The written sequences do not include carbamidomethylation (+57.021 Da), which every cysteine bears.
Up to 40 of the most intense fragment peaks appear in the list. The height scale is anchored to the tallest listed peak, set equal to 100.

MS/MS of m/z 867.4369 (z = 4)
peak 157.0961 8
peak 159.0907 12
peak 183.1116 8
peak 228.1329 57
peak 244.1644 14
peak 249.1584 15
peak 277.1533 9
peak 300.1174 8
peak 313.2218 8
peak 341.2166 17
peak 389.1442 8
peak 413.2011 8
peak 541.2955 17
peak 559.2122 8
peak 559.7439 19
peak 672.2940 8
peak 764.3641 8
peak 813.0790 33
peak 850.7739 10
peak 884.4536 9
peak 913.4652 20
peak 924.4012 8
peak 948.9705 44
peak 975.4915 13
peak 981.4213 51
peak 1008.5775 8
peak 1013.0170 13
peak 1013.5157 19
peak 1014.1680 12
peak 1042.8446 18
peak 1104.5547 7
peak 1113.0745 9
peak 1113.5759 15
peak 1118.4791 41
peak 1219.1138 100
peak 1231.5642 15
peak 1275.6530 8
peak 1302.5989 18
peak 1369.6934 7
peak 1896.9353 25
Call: GVALSDWSTLPDSLKPALEAIALHGTEENFER
Reliability: 99%
Close rivals: none
Chemical formula: C154H240N40O51
Precursor error: -6.7 ppm
Share of listed intensity explained: 88%
Cleavages seen: 16 of 31
Neutral mass: 3465.718 Da
Assignments: 924.4012 (y7); 981.4213 (y8); 1118.4791 (y9); 559.7439 (y9^2+); 1231.5642 (y10); 1302.5989 (y11); 1896.9353 (y17); 948.9705 (y17^2+); 1013.0170 (y18^2+); 1113.0745 (y20^2+); 1219.1138 (y22^2+); 813.0790 (y22^3+); 1275.6530 (y23^2+); 850.7739 (y23^3+); 884.4536 (y24^3+); 1369.6934 (y25^2+); 913.4652 (y25^3+); 975.4915 (y26^3+); 1042.8446 (y28^3+); 157.0961 (b2); 228.1329 (b3); 341.2166 (b4); 1104.5547 (y20-17^2+); 313.2218 (a4); 300.1174 (PDS internal); 389.1442 (SDW internal); 413.2011 (LPDS internal); 541.2955 (PDSLK internal); 159.0907 (W immonium); 1013.5157 (y18^2+ iso1); 1113.5759 (y20^2+ iso1)

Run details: Proteolysis: trypsin. Precursors were fragmented using HCD; instrument: Orbitrap Fusion Lumos.